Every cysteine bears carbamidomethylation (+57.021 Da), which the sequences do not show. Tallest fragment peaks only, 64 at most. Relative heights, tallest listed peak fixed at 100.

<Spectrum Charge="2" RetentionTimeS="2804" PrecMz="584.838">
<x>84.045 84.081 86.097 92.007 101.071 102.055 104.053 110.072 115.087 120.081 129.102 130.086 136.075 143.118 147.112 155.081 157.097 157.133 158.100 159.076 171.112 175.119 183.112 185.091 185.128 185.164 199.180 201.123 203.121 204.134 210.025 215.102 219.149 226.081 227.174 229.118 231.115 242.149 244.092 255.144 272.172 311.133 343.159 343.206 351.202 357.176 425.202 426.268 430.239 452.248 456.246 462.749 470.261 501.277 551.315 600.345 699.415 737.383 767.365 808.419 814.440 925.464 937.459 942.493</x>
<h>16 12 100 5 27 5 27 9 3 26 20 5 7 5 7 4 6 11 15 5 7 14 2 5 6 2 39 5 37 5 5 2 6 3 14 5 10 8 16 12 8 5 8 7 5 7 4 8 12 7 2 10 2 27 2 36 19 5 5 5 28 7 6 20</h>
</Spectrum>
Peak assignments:
ion	m/z
y1	175.119
y4	430.239
y5	501.277
y6	600.345
b3	343.159
b4	456.246
b5-H2O	551.315
imm. L/I	86.097
Shortlist:
* NLDILVATPGR (strong)
Modifications: none | Monoisotopic mass: 1167.6612 Da | Bond coverage: 6 of 10 | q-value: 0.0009 | Observed mass: 1167.661 Da
Another precursor seems to contribute: MVEAADVTFGK (2+), giving y1 147.112, y2 204.134, b2 231.115, y3 351.202, y4 452.248, y7 737.383, y8 808.419, y9 937.459

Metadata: Enzymatic digestion was performed using trypsin. Acquisition instrument: Q Exactive.